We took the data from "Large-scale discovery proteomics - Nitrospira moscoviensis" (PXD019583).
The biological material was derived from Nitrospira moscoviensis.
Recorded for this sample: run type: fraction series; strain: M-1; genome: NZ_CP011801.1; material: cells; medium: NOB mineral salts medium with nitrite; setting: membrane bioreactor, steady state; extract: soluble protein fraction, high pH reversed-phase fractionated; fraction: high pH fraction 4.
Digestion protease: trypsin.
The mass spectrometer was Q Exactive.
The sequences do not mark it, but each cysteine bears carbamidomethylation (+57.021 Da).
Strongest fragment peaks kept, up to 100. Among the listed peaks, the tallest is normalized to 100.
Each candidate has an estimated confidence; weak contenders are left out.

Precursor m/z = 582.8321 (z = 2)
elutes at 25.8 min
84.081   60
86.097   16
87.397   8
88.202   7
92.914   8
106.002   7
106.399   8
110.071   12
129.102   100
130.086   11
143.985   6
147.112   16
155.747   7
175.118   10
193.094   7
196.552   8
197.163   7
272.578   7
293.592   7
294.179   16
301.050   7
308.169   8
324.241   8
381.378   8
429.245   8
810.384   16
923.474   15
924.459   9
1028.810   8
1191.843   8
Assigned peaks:
147.112 y1
294.179 y2
810.384 y7
923.474 y8
129.102 y1-H2O
130.086 y1-NH3
84.081 imm K-NH3
86.097 imm L/I
Peptide call: KLITNTAEFK
Estimated confidence: 0.90
Could also be: none found
PTMs: none | Theoretical neutral mass: 1163.6550 Da | Error: -4.6 ppm | Matched intensity: 59% | From protein: Peptidase M48 domain-containing protein (NITMOv2_1069, A0A0K2G986) | Protein positions: 287-296 | Species: Nitrospira moscoviensis | Order not fixed by the main ion series: K1-L2, T4-E8